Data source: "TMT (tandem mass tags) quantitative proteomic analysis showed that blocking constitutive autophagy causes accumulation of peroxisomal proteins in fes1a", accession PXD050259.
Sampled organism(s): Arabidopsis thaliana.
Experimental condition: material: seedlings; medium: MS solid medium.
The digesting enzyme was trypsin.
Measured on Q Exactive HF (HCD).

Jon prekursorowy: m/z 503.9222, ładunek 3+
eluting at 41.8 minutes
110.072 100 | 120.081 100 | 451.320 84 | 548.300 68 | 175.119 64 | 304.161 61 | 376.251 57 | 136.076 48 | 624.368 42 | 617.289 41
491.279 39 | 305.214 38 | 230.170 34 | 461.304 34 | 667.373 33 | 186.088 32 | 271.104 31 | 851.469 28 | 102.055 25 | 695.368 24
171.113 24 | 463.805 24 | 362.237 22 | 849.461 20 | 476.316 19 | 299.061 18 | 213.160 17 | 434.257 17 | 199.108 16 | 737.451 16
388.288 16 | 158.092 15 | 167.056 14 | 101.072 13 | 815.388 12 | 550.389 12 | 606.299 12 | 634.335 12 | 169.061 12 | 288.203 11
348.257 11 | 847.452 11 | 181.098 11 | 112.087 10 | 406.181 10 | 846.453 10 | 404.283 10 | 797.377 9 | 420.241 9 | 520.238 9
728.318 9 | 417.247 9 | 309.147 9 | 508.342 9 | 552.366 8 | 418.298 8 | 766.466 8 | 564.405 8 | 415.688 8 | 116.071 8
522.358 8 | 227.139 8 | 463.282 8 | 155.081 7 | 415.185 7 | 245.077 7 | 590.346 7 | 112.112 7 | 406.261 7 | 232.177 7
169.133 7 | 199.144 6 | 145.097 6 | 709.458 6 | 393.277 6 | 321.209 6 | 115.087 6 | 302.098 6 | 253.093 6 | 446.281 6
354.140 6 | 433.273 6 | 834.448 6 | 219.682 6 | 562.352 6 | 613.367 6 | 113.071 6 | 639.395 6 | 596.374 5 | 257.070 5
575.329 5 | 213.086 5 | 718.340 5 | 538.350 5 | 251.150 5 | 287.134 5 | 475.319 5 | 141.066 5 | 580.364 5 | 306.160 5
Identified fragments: 102.055 (immonium E), 112.087 (immonium R-NH3), 120.081 (immonium F), 158.092 (y1-NH3), 175.119 (y1), 287.134 (y2-NH3), 304.161 (y2), 305.214 (whole tag), 309.147 (y5(2+)), 362.237 (b1), 415.185 (int(TPTD)), 463.282 (a2), 491.279 (b2), 520.238 (y4), 548.300 (b3), 617.289 (y5), 667.373 (a4), 695.368 (b4), 718.340 (y6), 797.377 (y7-H2O), 815.388 (y7)
Interpretation: (tmtpro)-GEGFPTPTDER (99%)
Modified residues: a TMTpro tag on the N-terminus
Formula: C59[13C]7H101N15[15N]2O23
Backbone bonds with an ion: 9 of 10
Neutral mass: 1508.745 Da
Residues the ladder does not order: T8-D9